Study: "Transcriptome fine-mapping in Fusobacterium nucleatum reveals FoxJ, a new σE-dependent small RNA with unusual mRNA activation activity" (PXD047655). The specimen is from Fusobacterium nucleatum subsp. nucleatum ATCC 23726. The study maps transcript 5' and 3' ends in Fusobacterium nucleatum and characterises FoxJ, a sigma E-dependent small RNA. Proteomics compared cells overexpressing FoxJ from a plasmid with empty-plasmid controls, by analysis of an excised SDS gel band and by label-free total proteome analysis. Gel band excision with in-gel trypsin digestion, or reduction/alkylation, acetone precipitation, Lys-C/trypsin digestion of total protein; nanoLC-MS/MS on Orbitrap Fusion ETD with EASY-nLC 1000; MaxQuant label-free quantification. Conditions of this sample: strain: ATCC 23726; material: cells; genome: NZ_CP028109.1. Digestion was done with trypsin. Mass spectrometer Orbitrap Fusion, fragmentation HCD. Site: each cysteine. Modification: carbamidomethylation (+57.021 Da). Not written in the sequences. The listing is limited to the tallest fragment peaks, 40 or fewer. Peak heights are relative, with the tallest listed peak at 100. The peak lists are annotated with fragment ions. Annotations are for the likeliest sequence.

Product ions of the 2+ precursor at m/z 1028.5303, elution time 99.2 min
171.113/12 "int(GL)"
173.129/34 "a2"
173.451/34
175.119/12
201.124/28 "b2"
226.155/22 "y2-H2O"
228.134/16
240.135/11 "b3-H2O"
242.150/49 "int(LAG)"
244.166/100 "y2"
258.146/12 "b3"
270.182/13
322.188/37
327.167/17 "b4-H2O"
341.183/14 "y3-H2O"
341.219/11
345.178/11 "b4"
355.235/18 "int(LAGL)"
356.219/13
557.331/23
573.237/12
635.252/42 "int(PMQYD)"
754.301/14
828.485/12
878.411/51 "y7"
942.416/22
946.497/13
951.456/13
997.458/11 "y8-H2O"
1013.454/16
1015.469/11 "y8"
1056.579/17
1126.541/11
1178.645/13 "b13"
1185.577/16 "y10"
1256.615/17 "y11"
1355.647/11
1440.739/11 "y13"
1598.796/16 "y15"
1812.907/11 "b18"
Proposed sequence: TVGSLSAALAGLHPMQYDPK
Match probability: 99%
Chemical formula: C91H146N24O28S
Mass error: +0.1 ppm
Explained intensity: 64%
Bond coverage: 10 of 19
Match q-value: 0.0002
Protein match: Hep/Hag repeat protein (HMPREF0397_0351, D5RAW6)
Organism: Fusobacterium nucleatum